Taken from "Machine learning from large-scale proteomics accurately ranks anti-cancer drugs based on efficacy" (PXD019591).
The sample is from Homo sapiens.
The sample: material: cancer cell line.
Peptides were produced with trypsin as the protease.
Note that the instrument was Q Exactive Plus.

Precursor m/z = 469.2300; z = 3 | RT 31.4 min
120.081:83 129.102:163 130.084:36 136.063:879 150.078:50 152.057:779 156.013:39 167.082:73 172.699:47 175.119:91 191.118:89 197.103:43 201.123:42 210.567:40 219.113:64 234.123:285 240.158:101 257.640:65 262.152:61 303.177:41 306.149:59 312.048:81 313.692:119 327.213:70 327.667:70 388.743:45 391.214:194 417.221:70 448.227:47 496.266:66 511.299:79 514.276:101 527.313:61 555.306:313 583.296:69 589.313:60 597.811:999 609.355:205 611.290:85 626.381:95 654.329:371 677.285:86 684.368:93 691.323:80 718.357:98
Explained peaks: y1 at 175.119; y4(2+) at 257.640; y2 at 303.177; b3 at 327.213; y6-98(2+) at 327.667; y3 at 417.221; y4-18 at 496.266; y4 at 514.276; a5 at 527.313; b5 at 555.306; y5-98 at 583.296; y11-98(2+) at 597.811; y6-98 at 654.329
Hits:
1. IGRPMVAS(+79.97)PNQR | 99%
Modifications: phosphorylation on S8; Formula: C55H97N20O19PS; Error: -1.1 ppm; Share of listed intensity explained: 36%; Bonds covered: 6 of 11; Taxon: Homo sapiens; Neutral mass: 1404.668 Da; Order not fixed by the main ion series: I1-R3, P4-M5, V6-S8